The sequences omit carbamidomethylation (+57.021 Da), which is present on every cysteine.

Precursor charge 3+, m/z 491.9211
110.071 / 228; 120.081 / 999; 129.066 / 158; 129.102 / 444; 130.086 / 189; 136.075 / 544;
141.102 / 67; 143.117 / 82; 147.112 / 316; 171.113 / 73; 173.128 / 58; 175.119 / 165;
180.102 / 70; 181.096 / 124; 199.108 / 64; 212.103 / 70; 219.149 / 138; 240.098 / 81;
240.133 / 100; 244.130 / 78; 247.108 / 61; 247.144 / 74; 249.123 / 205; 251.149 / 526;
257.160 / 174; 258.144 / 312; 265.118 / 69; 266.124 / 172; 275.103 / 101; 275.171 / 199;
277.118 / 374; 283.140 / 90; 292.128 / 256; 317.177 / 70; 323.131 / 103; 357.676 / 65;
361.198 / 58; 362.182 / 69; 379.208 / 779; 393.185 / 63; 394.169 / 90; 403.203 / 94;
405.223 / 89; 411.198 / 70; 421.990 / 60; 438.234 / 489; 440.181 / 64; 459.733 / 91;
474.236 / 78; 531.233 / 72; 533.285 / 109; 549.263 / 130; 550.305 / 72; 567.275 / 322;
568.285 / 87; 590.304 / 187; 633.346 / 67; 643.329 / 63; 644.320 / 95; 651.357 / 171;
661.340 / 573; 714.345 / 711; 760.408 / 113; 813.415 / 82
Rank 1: LHQPGGAVFEYQK
P(correct): 0.99
Runners-up: none
PTMs: none
Calculated mass: 1472.7412 Da
Bonds covered: 10 of 12
Measured neutral mass: 1472.741 Da
Residues the ladder does not order: L1-H2, P4-G5
Interpreted peaks: immonium F at 120.081, b_3 at 379.208, y_5 at 714.345, b_7 at 661.340, immonium Y at 136.075, b_2 at 251.149, y_3 at 438.234, y_1-H2O at 129.102, int. FE at 277.118, y_4 at 567.275, y_1 at 147.112, y_2-NH3 at 258.144, int. YQ at 292.128, immonium H at 110.071, int. FE-CO at 249.123, y_2 at 275.171, y_1-NH3 at 130.086, b_6 at 590.304, y_2-H2O at 257.160, int. HQ at 266.124, int. GA at 129.066, int. VF-CO at 219.149, y_4-H2O at 549.263, b_8 at 760.408, b_5 at 533.285, int. QPG at 283.140, y_6 at 813.415, int. AV-CO at 143.117, int. VF at 247.144, int. AV at 171.113, int. PGG at 212.103, b_3-NH3 at 362.182, a_7 at 633.346, y_5 2+ at 357.676, int. FEY at 440.181, b_7-H2O at 643.329, b_3-H2O at 361.198

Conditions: Digestion: trypsin. Fragment spectra were generated by HCD and measured on Q Exactive.